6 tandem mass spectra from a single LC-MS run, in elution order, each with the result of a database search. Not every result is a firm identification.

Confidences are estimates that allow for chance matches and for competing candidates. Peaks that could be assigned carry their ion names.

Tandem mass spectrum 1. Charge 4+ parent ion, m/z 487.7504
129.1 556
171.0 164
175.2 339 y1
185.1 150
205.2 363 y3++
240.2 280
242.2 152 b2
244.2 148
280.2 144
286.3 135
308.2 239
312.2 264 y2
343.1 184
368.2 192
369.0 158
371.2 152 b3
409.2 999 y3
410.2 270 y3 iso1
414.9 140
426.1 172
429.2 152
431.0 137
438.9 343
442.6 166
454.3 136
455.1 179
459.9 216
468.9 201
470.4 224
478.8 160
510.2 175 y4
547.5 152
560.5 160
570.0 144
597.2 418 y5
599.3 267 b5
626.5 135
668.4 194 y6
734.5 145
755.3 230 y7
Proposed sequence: LKEEVLT[+79.9663]PTTSASTPHR via the M+1 peak
Conf.: 30%
Not ruled out: LKEEVLTPTT[+79.9663]SASTPHR via the M+1 peak [30%]; LKEEVLTPTTS[+79.9663]ASTPHR via the M+1 peak [20%]; LKEEVLTPT[+79.9663]TSASTPHR via the M+1 peak [15%]
Too few site-determining ions to place the modification firmly.

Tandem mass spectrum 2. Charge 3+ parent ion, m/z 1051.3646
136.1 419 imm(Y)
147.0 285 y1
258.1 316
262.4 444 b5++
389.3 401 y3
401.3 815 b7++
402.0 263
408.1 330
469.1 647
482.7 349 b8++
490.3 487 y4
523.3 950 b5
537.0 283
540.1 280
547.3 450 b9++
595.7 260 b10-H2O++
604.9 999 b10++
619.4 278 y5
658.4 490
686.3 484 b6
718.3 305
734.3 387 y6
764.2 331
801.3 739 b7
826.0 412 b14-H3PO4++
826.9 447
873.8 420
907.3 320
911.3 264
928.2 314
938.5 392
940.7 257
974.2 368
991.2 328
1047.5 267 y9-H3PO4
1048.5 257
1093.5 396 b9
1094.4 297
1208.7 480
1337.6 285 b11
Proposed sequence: DGRGHYDYEDEES[+79.9663]DEEES[+79.9663]DDETNQK via the M+1 peak
Conf.: 99%
Not ruled out: n/a

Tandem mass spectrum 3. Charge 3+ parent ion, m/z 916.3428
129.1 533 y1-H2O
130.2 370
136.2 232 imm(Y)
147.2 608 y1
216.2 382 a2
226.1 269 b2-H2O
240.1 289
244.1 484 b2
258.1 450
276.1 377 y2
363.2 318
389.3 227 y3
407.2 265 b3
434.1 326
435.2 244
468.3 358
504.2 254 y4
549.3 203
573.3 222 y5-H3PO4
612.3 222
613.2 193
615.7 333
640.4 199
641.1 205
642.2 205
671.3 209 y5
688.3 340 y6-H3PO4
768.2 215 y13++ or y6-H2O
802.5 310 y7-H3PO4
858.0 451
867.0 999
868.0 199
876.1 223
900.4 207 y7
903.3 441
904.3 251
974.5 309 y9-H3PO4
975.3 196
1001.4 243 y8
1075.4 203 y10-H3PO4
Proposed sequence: NEYGSGSGN[+0.9840]GSGSGSC[+57.0215]DTATNDS[+79.9663]DLEK
Conf.: 90%
Not ruled out: n/a

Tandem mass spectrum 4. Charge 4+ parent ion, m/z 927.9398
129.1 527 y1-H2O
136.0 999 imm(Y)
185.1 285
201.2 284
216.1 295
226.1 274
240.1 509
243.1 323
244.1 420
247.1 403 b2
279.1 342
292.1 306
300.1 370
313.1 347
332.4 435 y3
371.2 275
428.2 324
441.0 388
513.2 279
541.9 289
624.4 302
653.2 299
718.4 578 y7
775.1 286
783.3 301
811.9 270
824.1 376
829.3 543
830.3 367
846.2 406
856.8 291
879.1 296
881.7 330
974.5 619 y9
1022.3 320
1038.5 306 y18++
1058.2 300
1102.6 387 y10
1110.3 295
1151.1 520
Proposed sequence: MDYQPSQQPDSLQNQGFQQQQEQQQGTVEGKK via the M+1 peak
Conf.: 60%
Not ruled out: none of these [40%]

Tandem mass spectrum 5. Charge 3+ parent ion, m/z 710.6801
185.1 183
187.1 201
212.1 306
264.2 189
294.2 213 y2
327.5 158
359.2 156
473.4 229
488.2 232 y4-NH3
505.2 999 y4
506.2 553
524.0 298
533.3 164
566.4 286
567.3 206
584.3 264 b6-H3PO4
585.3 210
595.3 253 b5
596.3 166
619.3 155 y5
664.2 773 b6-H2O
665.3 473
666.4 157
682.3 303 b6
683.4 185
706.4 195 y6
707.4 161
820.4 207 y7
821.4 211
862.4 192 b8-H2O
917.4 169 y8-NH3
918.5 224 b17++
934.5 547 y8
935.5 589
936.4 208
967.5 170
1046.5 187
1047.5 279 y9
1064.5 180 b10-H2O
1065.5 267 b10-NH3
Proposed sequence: RGS[+79.9663]TISPTTTINNSNPNFK via the M+1 peak
Conf.: 60%
Not ruled out: RGST[+79.9663]ISPTTTINNSNPNFK via the M+1 peak [30%]; RGSTIS[+79.9663]PTTTINNSNPNFK via the M+1 peak [5%]
Too few site-determining ions to place the modification firmly.

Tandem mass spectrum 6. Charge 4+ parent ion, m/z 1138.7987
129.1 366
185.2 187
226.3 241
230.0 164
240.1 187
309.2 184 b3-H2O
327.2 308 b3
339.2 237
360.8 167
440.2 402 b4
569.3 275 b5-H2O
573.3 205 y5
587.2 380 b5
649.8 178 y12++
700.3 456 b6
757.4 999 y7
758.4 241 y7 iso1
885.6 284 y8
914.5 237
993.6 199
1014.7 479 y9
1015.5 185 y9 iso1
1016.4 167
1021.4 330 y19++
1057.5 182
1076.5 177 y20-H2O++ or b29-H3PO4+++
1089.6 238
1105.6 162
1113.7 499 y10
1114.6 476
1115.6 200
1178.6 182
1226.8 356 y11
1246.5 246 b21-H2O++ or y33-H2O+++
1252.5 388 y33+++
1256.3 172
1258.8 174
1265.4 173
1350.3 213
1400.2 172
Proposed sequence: TPQLFIPESKEIEEDNS[+79.9663]DNDKGVDENETAIVEKPSLVGER via the M+1 peak
Conf.: 40%
Not ruled out: TPQLFIPES[+79.9663]KEIEEDNSDNDKGVDENETAIVEKPSLVGER via the M+1 peak [35%]; TPQLFIPESKEIEEDNSDNDKGVDENET[+79.9663]AIVEKPSLVGER via the M+1 peak [10%]
Too few site-determining ions to place the modification firmly.

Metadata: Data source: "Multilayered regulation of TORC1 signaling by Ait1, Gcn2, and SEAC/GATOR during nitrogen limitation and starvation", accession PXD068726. The sample was prepared from Saccharomyces cerevisiae. enzyme=trypsin. MS used: Orbitrap Fusion Lumos. Fragment m/z values are accurate only to about 0.5.